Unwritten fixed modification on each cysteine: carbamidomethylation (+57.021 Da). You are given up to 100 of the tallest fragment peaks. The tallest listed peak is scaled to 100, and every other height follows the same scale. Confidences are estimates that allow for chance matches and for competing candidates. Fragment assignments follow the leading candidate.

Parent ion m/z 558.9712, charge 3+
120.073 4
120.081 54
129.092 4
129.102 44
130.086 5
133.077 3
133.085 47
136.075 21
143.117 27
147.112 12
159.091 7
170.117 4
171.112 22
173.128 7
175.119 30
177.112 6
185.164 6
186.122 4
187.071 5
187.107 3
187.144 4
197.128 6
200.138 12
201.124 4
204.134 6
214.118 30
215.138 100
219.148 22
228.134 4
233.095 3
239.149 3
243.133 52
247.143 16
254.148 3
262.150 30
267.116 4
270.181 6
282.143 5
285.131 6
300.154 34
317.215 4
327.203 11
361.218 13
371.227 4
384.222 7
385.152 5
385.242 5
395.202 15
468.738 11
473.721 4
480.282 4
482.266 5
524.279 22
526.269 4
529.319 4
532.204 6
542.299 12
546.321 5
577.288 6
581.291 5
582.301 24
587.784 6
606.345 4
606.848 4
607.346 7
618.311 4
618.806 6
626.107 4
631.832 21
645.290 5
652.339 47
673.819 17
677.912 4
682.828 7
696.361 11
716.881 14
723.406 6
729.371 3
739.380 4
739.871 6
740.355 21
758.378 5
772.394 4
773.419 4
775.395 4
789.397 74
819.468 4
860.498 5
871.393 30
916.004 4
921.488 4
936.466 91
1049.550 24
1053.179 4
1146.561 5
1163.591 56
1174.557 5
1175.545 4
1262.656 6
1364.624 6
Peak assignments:
ion	m/z
y1	175.119
y3	361.218
y4	524.279
y5	652.339
y6	789.397
y6(2+)	395.202
y7	936.466
y7(2+)	468.738
y8	1049.550
y9	1163.591
y9(2+)	582.301
y10	1262.656
y10(2+)	631.832
y12(2+)	716.881
b2	243.133
b3	300.154
y9-NH3	1146.561
y13-H2O(2+)	772.394
b3-H2O	282.143
a2	215.138
int GI-CO	143.117
int GI	171.112
int VN-CO	186.122
int EG	187.071
int SV	187.107
int NI-CO	200.138
int VN	214.118
int NI	228.134
int GIV	270.181
int FH	285.131
int IVN	327.203
int GIVN	384.222
Imm-F	120.081
Imm-Y	136.075
Proposed peptide: LEGIVNIFHQYSVR (0.99)
PTMs: none
Chemical formula: C77H119N21O21
Explained intensity: 62%
Bonds covered: 11 of 13
Precursor neutral mass: 1673.892 Da
Order not fixed by the main ion series: L1-E2, S12-V13

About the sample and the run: The specimen is from Homo sapiens. Conditions of this sample: material: urine; method: MStern blot, Q Exactive, 75 min gradient, DDA. Fragmentation method: HCD.